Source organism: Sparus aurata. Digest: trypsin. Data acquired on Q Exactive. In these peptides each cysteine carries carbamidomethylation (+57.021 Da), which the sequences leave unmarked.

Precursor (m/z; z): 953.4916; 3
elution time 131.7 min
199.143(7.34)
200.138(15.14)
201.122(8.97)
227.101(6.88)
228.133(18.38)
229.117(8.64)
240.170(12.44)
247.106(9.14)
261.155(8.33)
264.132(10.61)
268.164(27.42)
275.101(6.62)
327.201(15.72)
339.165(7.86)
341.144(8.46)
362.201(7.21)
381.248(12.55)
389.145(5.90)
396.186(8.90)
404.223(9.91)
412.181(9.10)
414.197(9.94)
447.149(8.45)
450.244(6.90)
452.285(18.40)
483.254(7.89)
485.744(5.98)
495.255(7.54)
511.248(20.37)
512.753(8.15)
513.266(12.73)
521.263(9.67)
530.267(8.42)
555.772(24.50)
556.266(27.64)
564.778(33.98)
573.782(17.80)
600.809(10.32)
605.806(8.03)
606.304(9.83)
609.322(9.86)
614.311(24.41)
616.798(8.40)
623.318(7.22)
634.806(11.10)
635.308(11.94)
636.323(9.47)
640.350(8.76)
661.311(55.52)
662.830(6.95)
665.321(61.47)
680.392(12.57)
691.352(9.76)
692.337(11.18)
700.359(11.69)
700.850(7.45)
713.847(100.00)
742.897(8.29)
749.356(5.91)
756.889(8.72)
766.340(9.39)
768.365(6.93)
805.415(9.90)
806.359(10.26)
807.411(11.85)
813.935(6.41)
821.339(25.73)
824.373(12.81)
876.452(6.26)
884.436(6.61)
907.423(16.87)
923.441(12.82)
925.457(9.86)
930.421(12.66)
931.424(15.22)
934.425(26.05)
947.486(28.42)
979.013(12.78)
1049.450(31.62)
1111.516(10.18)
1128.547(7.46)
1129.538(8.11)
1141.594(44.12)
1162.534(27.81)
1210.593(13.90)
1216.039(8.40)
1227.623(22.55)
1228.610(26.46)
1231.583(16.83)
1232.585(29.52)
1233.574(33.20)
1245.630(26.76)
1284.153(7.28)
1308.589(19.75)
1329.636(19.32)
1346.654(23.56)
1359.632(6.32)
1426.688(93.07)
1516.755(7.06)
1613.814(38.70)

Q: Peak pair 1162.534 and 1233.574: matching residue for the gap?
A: Measured gap 71.040 versus residue mass 71.037: a match to alanine (A).

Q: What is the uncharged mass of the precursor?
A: 2857.453 Da; that is (m/z − 1.00728) times 3.

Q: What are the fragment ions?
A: 200.138 a2; 201.122 internal LD-CO; 228.133 b2; 229.117 internal LD; 261.155 y2; 268.164 internal PGI; 362.201 y3; 381.248 internal PGIL; 389.145 internal DLC; 452.285 internal PGILA; 485.744 b10-H2O(2+); 521.263 b11-H2O(2+); 530.267 b11(2+); 564.778 b12-H2O(2+); 573.782 b12(2+); 614.311 b13-H2O(2+); 623.318 b13(2+); 661.311 y6; 662.830 b14-H2O(2+); 665.321 y12-NH3(2+); 691.352 b15-H2O(2+); 700.359 b15(2+); 756.889 b16(2+); 807.411 y15(2+); 821.339 y7; 884.436 b9-NH3; 934.425 y8; 947.486 precursor-H2O(3+); 1049.450 y9; 1128.547 b12-H2O; 1129.538 b12-NH3; 1162.534 y10; 1227.623 b13-H2O; 1228.610 b13-NH3; 1233.574 y11; 1245.630 b13; 1329.636 y12-NH3; 1346.654 y12; 1516.755 y14; 1613.814 y15

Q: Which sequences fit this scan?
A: QVASHAGLHSASVPGILALDLCPSDTNK, probability 99%

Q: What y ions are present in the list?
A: y2, y3, y6, y7, y8, y9, y10, y11, y12, y14 and y15.

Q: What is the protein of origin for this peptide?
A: Pre-mRNA-processing factor 19 (PRPF19, A0A671WYI7), residues 210 to 237.

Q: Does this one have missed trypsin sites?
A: No.